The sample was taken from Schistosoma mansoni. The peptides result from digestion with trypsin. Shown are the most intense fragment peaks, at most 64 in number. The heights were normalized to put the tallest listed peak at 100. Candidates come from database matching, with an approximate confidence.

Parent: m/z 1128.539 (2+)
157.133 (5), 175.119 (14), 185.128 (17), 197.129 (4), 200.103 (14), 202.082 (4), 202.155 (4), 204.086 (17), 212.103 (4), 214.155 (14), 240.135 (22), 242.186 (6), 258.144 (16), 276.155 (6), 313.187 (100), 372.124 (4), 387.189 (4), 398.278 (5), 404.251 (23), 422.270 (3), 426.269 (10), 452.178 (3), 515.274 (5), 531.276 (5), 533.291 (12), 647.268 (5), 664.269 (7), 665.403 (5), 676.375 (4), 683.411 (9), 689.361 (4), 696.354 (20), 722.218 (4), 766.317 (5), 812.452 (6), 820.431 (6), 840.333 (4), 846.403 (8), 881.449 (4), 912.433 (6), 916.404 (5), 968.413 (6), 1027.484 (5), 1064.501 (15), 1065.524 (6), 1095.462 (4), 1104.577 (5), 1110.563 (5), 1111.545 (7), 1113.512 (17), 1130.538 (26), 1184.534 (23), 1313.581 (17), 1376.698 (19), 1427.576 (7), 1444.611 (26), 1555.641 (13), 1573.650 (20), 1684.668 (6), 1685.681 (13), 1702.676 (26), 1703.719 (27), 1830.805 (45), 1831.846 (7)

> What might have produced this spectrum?
IAQIKEEMEASNSEYEKEK
Estimated probability: 0.99

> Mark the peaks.
a2+ = 157.133; b2+ = 185.128; internal AQ = 200.103; internal SN = 202.082; internal IK = 242.186; y2-H2O+ = 258.144; y2+ = 276.155; b3+ = 313.187; internal KEE = 387.189; a4+ = 398.278; y3+ = 404.251; b4+ = 426.269; y4-H2O+ = 515.274; y4+ = 533.291; b6-H2O+ = 665.403; b6+ = 683.411; y5+ = 696.354; b7+ = 812.452; y7+ = 912.433; y17-H2O++ = 1027.484; y9+ = 1113.512; y10+ = 1184.534; y11+ = 1313.581; y12-NH3+ = 1427.576; y12+ = 1444.611; y13-H2O+ = 1555.641; y13+ = 1573.650; y14-NH3+ = 1685.681; y15+ = 1830.805

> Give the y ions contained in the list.
y2, y3, y4, y5, y7, y9, y10, y11, y12, y13 and y15.